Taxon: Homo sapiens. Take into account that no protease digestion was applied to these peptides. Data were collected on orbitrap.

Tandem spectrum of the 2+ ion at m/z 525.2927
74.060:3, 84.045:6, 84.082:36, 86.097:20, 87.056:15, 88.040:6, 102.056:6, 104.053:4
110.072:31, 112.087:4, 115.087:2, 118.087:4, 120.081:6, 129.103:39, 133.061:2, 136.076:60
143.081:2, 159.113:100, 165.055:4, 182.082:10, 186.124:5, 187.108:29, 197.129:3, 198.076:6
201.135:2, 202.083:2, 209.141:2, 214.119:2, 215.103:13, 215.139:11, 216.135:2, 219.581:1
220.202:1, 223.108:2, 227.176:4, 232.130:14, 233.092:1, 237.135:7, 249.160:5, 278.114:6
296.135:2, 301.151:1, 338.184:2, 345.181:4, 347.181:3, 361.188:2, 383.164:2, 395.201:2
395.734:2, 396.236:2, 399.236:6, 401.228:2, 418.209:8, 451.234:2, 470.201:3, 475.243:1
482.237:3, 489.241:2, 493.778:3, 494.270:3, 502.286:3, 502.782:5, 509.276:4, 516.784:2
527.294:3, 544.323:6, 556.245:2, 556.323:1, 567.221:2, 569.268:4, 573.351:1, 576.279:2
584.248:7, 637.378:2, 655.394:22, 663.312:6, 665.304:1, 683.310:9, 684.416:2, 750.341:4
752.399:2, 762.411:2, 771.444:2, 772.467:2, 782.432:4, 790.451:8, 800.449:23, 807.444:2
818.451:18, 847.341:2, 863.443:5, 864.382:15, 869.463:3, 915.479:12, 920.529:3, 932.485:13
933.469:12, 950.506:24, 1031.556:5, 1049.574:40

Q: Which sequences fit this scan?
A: ELRQKYNV
Confidence in the match: 99%

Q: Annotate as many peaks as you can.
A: 84.05: immonium E-18; 84.08: immonium K-17; 86.10: immonium L/I; 87.06: immonium N; 102.06: a1; 112.09: immonium R-17; 118.09: y1; 136.08: immonium Y; 214.12: y2-18; 215.10: y2-17; 215.14: a2; 232.13: y2; 399.24: b3; 509.28: b4-18; 516.78: parent-17^2; 527.29: b4; 637.38: b5-18; 655.39: b5; 800.45: b6-18; 807.44: y6; 818.45: b6; 915.48: b7-17; 920.53: y7; 932.49: b7; 1049.57: parent

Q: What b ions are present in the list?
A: b3, b4, b5, b6 and b7.

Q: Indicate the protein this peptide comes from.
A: Ribosomal protein uL24-like (RPL26L1, Q9UNX3), residues 37 to 44 (shared; other genes: 1).

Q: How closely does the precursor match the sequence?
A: The error is +4.1 ppm, given a calculated m/z of 525.2905.

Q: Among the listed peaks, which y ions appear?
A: y1, y2, y6 and y7.